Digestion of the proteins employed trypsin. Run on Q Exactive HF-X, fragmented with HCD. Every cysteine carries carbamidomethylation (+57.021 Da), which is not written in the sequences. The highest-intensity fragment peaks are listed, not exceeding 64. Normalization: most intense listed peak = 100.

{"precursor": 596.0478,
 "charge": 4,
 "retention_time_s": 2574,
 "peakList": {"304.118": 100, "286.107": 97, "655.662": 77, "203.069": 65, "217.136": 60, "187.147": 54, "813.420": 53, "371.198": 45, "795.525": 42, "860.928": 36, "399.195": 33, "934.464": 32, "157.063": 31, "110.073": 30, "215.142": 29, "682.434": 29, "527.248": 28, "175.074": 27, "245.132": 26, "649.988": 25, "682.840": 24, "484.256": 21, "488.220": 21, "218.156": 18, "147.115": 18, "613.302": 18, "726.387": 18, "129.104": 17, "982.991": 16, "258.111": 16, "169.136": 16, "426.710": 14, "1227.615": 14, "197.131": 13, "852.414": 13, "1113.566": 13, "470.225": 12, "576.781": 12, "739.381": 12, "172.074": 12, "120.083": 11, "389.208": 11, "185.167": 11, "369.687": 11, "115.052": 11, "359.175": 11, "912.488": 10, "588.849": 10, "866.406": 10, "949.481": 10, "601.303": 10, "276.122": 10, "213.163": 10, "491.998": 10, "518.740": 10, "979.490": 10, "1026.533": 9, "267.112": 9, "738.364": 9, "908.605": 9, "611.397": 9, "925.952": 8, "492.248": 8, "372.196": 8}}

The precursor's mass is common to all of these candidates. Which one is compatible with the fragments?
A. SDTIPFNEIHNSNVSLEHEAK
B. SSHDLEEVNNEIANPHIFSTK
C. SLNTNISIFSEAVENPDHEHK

A (SDTIPFNEIHNSNVSLEHEAK). Looking at matched b and y ions, we get 17 for A, 2 for B and 1 for C.

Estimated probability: 99%
Matched peaks: b3 (304.118); b3-H2O (286.107); y17+++ (655.662); b2 (203.069); internal PF-CO (217.136); internal TI-CO (187.147); y7 (813.420); y15++ (860.928); b4-H2O (399.195); y16++ (934.464); H immonium (110.073); internal TI (215.142); a2 (175.074); internal PF (245.132); y12++ (682.840); y4 (484.256); internal PFNE (488.220); y2 (218.156); y1 (147.115); y5 (613.302); y6 (726.387); y1-H2O (129.104); y17++ (982.991); y11 (1227.615); internal TI-H2O (197.131); y15-NH3++ (852.414); y10 (1113.566); y13++ (739.381); F immonium (120.083); internal PFN (359.175); y8 (912.488); internal PFNEI (601.303); a3 (276.122); y9 (1026.533); internal EH (267.112); internal PFNEIH (738.364); y16-NH3++ (925.952)